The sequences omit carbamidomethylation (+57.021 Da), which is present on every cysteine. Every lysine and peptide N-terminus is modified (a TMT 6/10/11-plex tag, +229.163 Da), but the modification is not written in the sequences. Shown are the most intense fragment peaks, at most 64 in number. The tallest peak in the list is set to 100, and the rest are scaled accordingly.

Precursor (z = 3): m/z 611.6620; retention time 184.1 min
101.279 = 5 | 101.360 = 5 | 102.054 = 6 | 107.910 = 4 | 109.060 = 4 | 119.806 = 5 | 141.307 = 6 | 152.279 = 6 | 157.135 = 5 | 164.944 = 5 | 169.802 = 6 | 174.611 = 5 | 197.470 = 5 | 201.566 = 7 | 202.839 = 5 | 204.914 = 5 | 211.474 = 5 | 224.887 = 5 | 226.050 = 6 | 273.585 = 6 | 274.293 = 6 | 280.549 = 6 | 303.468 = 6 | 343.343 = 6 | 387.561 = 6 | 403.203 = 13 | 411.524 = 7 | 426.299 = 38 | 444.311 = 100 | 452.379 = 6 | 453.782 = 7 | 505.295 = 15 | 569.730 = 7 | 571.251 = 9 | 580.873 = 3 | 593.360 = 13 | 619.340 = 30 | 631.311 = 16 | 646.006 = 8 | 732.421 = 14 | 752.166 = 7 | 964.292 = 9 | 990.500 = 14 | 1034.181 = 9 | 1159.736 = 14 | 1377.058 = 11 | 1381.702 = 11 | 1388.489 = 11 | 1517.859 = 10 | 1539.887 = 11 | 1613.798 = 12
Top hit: FQNLEELVLDNNR (prob. 99%)
Modified residues: only the fixed ones
Molecular formula: C77[13C]4H130N21[15N]O26
Theoretical neutral mass: 1831.9631 Da
Precursor mass error: +0.6 ppm
Explained intensity: 20%
Bonds covered: 6 of 12
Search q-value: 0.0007
Fragment assignments:
403.203  y3
631.311  y5
505.295  b2
619.340  b3
732.421  b4
990.500  b6
102.054  E immonium

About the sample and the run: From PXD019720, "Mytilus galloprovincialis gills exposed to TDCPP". The biological source of the sample is Mytilus galloprovincialis. Enzyme: trypsin. Data were collected on LTQ Orbitrap Elite.